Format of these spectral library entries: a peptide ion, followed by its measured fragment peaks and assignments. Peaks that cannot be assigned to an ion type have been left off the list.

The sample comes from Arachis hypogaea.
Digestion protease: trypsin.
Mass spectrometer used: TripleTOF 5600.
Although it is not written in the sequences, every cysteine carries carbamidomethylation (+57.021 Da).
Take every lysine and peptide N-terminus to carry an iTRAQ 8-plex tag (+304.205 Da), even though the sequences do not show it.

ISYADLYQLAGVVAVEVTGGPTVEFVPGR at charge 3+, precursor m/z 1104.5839
mz: 329.19; height: 100.00; id: y_3
mz: 967.54; height: 94.17; id: b_6
mz: 1371.74; height: 53.92; id: b_9
mz: 1216.65; height: 49.98; id: y_12
mz: 1130.60; height: 49.02; id: b_7
mz: 1258.68; height: 41.31; id: b_8
mz: 704.37; height: 37.06; id: y_6
mz: 1115.60; height: 36.52; id: y_11
mz: 854.47; height: 34.25; id: b_5
mz: 175.12; height: 29.86; id: y_1
mz: 1315.68; height: 29.83; id: y_13
mz: 1058.54; height: 26.83; id: y_10
mz: 1499.78; height: 24.00; id: b_11
mz: 418.30; height: 21.91; id: b_1
mz: 136.08; height: 21.80; id: imm(Y)
mz: 292.13; height: 19.40; id: int(YQ)
mz: 428.27; height: 14.49; id: y_4
mz: 575.32; height: 14.42; id: y_5
mz: 171.11; height: 12.62; id: int(VA)
mz: 229.12; height: 12.62; id: int(DL)
mz: 242.15; height: 12.10; id: int(QL)
mz: 668.40; height: 12.02; id: b_3
mz: 305.21; height: 11.98; id: whole tag
Match confidence: confident, 99%

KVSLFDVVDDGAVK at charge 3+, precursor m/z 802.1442
mz: 451.31; height: 100.00; id: y_1
mz: 1298.81; height: 90.38; id: b_6
mz: 678.43; height: 53.31; id: y_4
mz: 2404.42; height: 50.40; id: prec
mz: 737.50; height: 38.26; id: b_1
mz: 1783.99; height: 36.60; id: b_11
mz: 1007.55; height: 34.60; id: y_7
mz: 908.51; height: 30.17; id: y_6
mz: 550.39; height: 27.61; id: y_2
mz: 793.46; height: 27.51; id: y_5
mz: 1397.86; height: 27.45; id: b_7
mz: 806.49; height: 23.24; id: b_9++
mz: 923.61; height: 21.85; id: b_3
Match confidence: confident, 99%

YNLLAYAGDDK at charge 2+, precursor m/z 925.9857
mz: 582.32; height: 100.00; id: b_2
mz: 566.34; height: 98.47; id: y_2
mz: 451.32; height: 88.56; id: y_1
mz: 808.50; height: 88.14; id: b_4
mz: 468.27; height: 85.25; id: b_1
mz: 972.49; height: 73.14; id: y_6
mz: 1043.54; height: 66.10; id: y_7
mz: 879.53; height: 59.66; id: b_5
mz: 720.38; height: 55.04; id: y_4-H2O
mz: 1042.59; height: 54.87; id: b_6
mz: 738.38; height: 54.83; id: y_4
mz: 136.08; height: 51.23; id: imm(Y)
mz: 809.43; height: 50.89; id: y_5
mz: 1285.68; height: 48.05; id: b_9
mz: 1156.59; height: 40.59; id: y_8
mz: 695.41; height: 40.23; id: b_3
Match confidence: confident, 99%